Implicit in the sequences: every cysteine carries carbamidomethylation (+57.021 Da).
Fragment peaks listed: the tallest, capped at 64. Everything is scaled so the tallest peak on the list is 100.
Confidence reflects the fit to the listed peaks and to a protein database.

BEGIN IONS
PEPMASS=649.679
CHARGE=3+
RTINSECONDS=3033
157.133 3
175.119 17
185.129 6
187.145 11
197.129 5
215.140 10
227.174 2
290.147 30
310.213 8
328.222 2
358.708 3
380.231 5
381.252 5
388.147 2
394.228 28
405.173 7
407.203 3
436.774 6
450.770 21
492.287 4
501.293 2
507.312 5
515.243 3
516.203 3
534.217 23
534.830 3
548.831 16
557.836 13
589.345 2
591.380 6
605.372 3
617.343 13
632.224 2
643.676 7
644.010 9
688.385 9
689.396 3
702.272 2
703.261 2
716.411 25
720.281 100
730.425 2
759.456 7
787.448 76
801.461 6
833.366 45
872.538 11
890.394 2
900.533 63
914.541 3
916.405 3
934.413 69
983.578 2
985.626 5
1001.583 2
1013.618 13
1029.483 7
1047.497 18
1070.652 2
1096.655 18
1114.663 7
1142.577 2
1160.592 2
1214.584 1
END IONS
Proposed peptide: SRYPLVALLTLADEDDR (very high)
Elemental formula: C85H139N23O29; Theoretical neutral mass: 1946.0109 Da; Explained intensity: 93%; Protein match: Cell growth regulator with RING finger domain protein 1 (CGRRF1, Q99675); Observed mass: 1946.015 Da; Stretches of unproven order: S1-Y3, P4-L5, A12-D13
Interpreted peaks:
720.281,y6
787.448,b7
934.413,y8
900.533,b8
833.366,y7
290.147,y2
394.228,b7++
716.411,b6
534.217,y4
450.770,b8++
1047.497,y9
1096.655,b10-H2O
175.119,y1
548.831,b10-H2O++
617.343,b5
1013.618,b9
557.836,b10++
872.538,a8
187.145,int LT-CO
215.140,int LT
644.010,p-H2O+++ isotope
310.213,int PLV
1114.663,b10
759.456,a7
405.173,y3
643.676,p-H2O+++
1029.483,y9-H2O
185.129,int AL
507.312,b9++
985.626,a9
197.129,int LT-H2O
381.252,int PLVA
358.708,b6++
516.203,y4-H2O
515.243,y9-H2O++
407.203,b3
157.133,int AL-CO
916.405,y8-H2O
605.372,b11-H2O++
703.261,y6-NH3
702.272,y6-H2O
589.345,a5
227.174,int LL
1142.577,y10-H2O
328.222,int LLT
388.147,y3-NH3
1160.592,y10
632.224,y5-NH3
1214.584,y11-NH3

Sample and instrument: Species sampled: Homo sapiens. The digesting enzyme was trypsin. The experiment used HCD for fragmentation.